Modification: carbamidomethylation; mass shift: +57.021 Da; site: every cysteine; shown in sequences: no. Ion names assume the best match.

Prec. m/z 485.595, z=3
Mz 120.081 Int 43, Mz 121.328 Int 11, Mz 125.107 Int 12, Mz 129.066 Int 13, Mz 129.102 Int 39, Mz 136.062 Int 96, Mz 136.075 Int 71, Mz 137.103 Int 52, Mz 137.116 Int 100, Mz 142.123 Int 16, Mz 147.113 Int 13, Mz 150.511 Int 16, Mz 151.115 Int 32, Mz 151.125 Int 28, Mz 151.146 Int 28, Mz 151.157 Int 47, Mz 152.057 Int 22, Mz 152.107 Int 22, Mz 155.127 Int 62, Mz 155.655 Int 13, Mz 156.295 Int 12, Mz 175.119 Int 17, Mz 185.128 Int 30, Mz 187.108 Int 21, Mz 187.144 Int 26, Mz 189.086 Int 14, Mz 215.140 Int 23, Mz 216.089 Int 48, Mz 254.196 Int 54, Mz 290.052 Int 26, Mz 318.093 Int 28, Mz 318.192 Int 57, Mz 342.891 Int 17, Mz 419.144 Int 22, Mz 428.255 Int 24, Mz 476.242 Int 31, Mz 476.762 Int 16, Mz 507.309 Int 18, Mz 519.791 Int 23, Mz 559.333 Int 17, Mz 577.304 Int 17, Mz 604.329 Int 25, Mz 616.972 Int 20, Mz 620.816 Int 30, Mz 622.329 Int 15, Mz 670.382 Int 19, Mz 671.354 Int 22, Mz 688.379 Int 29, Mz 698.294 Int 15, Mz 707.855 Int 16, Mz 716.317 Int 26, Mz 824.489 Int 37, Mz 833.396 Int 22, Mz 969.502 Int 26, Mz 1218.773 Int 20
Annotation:
155.13 y1
318.19 y2
559.33 y4
688.38 y5
824.49 y6
519.79 y8 2+
577.30 y9 2+
620.82 y10 2+
671.35 y11 2+
215.14 b2
137.12 y1-H2O
187.14 a2
318.09 int(SDD)
419.14 int(TSDD)
507.31 int(K(+8)EQI)
136.08 immonium Y
Possible peptides: {"LTSDDVK(+8)EQIYK(+8)": "99%"}
Mods: a heavy SILAC label on K7 and a heavy SILAC label on K12; Bonds covered: 9 of 11; From protein: Small ribosomal subunit protein uS15 (RPS13, P62277); Measured neutral mass: 1453.763 Da; Residues whose order the peaks leave open: D5-V6, Q9-I10

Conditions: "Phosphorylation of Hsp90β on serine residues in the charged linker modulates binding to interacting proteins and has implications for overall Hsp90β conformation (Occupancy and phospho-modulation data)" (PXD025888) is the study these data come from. This sample is of Homo sapiens origin. These spectra were measured on Orbitrap Fusion.